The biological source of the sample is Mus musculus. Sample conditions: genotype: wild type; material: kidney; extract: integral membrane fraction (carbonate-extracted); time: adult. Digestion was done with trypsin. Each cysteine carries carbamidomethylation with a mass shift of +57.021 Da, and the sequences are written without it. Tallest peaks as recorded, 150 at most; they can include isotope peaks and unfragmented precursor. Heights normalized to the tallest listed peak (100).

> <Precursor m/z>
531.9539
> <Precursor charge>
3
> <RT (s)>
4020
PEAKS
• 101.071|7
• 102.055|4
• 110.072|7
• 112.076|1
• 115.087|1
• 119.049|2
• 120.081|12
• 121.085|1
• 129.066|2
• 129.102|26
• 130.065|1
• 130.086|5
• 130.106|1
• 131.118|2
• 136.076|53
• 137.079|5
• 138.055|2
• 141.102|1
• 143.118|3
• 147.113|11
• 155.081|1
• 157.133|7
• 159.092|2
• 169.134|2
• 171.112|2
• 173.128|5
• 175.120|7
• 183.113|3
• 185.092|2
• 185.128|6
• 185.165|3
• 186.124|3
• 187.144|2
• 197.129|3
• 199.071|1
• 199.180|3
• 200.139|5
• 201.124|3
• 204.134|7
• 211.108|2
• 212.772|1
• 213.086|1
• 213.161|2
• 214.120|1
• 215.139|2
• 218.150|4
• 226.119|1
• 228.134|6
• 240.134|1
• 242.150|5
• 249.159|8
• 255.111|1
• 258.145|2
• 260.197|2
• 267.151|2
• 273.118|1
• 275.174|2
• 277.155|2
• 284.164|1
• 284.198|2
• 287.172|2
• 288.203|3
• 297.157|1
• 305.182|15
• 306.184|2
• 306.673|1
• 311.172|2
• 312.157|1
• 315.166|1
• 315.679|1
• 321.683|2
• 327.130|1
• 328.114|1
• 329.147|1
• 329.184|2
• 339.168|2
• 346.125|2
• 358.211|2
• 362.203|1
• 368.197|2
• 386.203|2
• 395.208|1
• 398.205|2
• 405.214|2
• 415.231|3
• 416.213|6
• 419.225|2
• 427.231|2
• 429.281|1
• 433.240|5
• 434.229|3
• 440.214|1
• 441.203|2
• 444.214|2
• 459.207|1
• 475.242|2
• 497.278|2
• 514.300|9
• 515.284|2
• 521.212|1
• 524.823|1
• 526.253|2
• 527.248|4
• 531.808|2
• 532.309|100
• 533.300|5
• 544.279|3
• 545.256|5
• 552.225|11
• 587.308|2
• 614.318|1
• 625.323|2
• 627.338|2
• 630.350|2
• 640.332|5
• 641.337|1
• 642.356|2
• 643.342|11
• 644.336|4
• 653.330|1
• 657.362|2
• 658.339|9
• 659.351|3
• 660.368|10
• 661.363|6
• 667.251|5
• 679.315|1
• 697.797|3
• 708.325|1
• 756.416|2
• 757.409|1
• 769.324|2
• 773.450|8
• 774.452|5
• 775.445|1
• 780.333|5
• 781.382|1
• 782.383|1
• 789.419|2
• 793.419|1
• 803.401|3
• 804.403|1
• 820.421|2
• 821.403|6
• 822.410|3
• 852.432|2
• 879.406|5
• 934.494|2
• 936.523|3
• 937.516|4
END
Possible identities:
- AKEN[+0.9840]TIYLQVQTGK (almost certain, 98%)
Modifications: deamidation on N4
Molecular formula: C70H116N18O24
Monoisotopic mass: 1592.8410 Da
Protein: Solute carrier family 22 member 1 (Slc22a1, O08966)
Location: 539-552
Organism: Mus musculus
Order not shown by the fragments: A1-K2, N4-T5, Q9-V10
Annotated peaks: 147.113 = y1 | 204.134 = y2 | 305.182 = y3 | 433.240 = y4 | 660.368 = y6 | 773.450 = y7 | 200.139 = b2 | 329.184 = b3 | 545.256 = b5 | 658.339 = b6 | 821.403 = b7 | 934.494 = b8 | 129.102 = y1-H2O | 130.086 = y1-NH3 | 186.124 = y2-H2O | 287.172 = y3-H2O | 415.231 = y4-H2O | 416.213 = y4-NH3 | 514.300 = y5-H2O | 515.284 = y5-NH3 | 258.145 = y5-NH3++ | 642.356 = y6-H2O | 643.342 = y6-NH3 | 321.683 = y6-H2O++ | 183.113 = b2-NH3 | 311.172 = b3-H2O | 312.157 = b3-NH3 | 527.248 = b5-H2O | 640.332 = b6-H2O | 187.144 = int TI-CO | 197.129 = int TI-H2O | 215.139 = int TI | 228.134 = int QV | 242.150 = int LQ | 249.159 = int IY-CO | 277.155 = int IY | 328.114 = int EN[+0.9840]T-H2O | 346.125 = int EN[+0.9840]T | 386.203 = int VQTG | 405.214 = int YLQ | 459.207 = int EN[+0.9840]TI | 101.071 = imm(Q) | 102.055 = imm(E) | 136.076 = imm(Y) | 130.106 = y1-H2O 13C | 137.079 = imm(Y) 13C | 306.184 = y3 13C | 641.337 = b6-H2O 13C | 774.452 = y7 13C | 822.410 = b7 13C